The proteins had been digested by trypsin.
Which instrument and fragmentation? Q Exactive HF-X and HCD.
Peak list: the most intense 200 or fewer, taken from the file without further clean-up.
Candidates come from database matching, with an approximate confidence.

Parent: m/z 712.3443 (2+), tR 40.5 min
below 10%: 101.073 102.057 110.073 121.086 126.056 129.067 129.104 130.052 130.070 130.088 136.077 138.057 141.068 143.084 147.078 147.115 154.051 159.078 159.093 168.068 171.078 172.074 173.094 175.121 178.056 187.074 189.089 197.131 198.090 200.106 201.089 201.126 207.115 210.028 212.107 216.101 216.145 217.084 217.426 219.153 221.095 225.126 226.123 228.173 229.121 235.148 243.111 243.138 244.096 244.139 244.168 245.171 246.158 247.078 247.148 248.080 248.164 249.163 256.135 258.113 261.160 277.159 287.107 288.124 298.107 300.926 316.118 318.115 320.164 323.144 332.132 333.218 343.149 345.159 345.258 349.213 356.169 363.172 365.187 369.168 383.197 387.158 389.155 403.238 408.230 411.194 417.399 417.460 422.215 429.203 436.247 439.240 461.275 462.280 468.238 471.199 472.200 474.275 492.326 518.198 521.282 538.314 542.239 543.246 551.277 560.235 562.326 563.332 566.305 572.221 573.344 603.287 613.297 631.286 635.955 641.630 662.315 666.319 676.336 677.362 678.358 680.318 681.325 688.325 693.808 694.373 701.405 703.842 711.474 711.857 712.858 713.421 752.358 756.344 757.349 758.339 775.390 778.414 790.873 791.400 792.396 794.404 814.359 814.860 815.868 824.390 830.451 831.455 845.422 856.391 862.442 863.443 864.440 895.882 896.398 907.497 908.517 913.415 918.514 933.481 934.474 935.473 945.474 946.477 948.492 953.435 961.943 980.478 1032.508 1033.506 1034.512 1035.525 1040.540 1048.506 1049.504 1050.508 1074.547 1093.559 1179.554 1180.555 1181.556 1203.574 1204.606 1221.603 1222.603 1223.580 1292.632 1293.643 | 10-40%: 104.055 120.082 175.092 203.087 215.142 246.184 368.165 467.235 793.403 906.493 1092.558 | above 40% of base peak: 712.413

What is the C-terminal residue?
K, lysine.

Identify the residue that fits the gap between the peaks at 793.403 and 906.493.
For a gap of 113.090, the match is leucine or isoleucine (L/I), with residue mass 113.084.

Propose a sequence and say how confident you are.
MAEGEILEDSTTK (0.99)

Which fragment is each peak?
793.40 y(7) | 203.09 b(2) | 175.09 a(2) | 104.06 imm(M) | 906.49 y(8) | 1092.56 y(10) | 680.32 y(6) | 147.12 y(1) | 129.10 y(1)-H2O | 1221.60 y(11) | 332.13 b(3) | 907.50 y(8) iso1 | 102.06 imm(E) | 436.25 y(4) | 551.28 y(5) | 1093.56 y(10) iso1 | 794.40 y(7) iso1 | 1035.53 y(9) | 316.12 int EGE | 130.09 y(1)-NH3 | 1222.60 y(11) iso1 | 518.20 b(5) | 603.29 a(6) | 1292.63 y(12) | 681.33 y(6) iso1 | 258.11 int AEG | 387.16 int AEGE | 389.16 b(4) | 298.11 int EGE-H2O | 349.21 y(3) | 631.29 b(6) | 775.39 y(7)-H2O | 248.16 y(2) | 429.20 int EGEI | 662.32 y(6)-H2O | 1293.64 y(12) iso1 | 1074.55 y(10)-H2O

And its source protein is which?
Amino acid ABC transporter ATP-binding protein (KII88_05365, A0AB35FZE2, Leuconostoc gelidum), residues 210 to 222 (other genes whose proteins hold it: 1).

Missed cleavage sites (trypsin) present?
No, none.

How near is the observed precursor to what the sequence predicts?
The calculated m/z is 712.3347, so the error is +13.5 ppm.